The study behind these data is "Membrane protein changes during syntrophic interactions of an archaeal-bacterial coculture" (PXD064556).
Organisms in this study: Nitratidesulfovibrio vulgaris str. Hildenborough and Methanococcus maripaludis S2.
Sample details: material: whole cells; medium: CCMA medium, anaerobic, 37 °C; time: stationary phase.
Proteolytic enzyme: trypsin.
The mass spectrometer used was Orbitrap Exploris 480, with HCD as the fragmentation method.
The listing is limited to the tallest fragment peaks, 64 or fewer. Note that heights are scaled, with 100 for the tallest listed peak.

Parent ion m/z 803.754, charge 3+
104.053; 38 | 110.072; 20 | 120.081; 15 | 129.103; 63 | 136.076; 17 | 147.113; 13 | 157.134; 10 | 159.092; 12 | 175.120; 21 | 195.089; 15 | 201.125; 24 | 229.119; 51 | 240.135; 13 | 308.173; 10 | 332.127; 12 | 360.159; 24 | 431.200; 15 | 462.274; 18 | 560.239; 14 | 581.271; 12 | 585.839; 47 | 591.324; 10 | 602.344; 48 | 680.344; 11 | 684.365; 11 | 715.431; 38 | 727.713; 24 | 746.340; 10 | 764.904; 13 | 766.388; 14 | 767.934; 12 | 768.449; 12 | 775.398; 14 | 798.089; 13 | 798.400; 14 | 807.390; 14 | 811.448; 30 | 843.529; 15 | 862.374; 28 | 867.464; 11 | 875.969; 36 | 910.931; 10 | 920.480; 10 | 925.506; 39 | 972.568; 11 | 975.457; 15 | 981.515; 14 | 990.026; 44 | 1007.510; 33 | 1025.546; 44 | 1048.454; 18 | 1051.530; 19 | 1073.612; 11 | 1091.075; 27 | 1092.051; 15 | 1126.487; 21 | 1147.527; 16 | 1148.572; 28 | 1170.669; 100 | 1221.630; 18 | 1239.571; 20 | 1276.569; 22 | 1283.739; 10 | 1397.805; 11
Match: LDMAEVESHNIPTEKLGAWLR
Reliability: 0.99
Lower-ranked matches: n/a
Modifications: none
Molecular formula: C106H169N29O33S
Calculated monoisotopic mass: 2408.2158 Da
Intensity explained: 62%
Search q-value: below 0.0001
Protein's organism: Nitratidesulfovibrio vulgaris
Neutral mass: 2408.240 Da
Residues the ladder does not order: G17-L20
Matched peaks: y1 (175.120); y5 (602.344); y6 (715.431); y7 (843.529); y8 (972.568); y9 (1073.612); y10 (1170.669); y10++ (585.839); y11 (1283.739); y12 (1397.805); y13++ (767.934); y14++ (811.448); y15++ (875.969); y16++ (925.506); y17++ (990.026); y18++ (1025.546); y19++ (1091.075); y19+++ (727.713); y20++ (1148.572); b2 (229.119); b3 (360.159); b4 (431.200); b5 (560.239); b10 (1126.487); b11 (1239.571); y15-NH3++ (867.464); y17-NH3++ (981.515); a2 (201.125); MAE internal (332.127); immonium M (104.053); immonium H (110.072); immonium W (159.092)